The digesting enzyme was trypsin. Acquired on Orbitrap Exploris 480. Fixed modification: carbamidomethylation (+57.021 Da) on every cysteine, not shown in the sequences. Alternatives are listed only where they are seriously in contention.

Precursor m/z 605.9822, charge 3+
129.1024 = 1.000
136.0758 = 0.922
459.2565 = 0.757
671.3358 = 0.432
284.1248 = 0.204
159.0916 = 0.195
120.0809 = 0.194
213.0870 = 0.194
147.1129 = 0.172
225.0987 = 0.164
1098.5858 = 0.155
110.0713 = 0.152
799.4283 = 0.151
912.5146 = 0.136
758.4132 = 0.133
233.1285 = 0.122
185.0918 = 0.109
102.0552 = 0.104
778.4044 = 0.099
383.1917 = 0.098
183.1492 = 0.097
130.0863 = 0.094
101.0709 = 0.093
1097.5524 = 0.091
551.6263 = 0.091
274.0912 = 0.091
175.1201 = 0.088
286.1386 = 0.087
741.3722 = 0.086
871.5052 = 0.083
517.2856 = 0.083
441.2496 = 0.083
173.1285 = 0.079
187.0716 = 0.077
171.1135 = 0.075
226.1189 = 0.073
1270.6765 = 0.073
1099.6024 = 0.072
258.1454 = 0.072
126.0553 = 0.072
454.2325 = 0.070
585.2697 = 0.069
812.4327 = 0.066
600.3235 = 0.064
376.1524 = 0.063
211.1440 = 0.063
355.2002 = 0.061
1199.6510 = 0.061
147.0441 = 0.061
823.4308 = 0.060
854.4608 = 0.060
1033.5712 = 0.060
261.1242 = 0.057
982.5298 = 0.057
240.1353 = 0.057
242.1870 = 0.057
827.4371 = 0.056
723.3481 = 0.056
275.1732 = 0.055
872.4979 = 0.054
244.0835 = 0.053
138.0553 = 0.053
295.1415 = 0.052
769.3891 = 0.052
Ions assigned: [(147.1129, "y1 +K"), (275.1732, "y2 +Q"), (459.2565, "y4 +PS"), (671.3358, "y6 +PD"), (799.4283, "y7 +K"), (912.5146, "y8 +L"), (1098.5858, "y9 +W"), (1199.6510, "y10 +T"), (600.3235, "y10(2+)"), (1270.6765, "y11 +A"), (778.4044, "y14(2+) +DAV"), (551.6263, "y15(3+) +P"), (261.1242, "b2 +YP"), (376.1524, "b3 +D"), (129.1024, "y1-H2O"), (130.0863, "y1-NH3"), (258.1454, "y2-NH3"), (441.2496, "y4-H2O"), (769.3891, "y14-H2O(2+)"), (233.1285, "a2"), (171.1135, "int AV"), (185.0918, "int PS"), (187.0716, "int DA"), (213.0870, "int PD"), (242.1870, "int LK"), (284.1248, "int PDA"), (286.1386, "int DAV"), (383.1917, "int PDAV"), (454.2325, "int PDAVA"), (101.0709, "imm Q"), (136.0758, "imm Y"), (159.0916, "imm W")]
First choice: YPDAVATWLKPDPSQK - 0.99
Mods: none | Formula: C84H126N20O25 | Explained intensity: 70%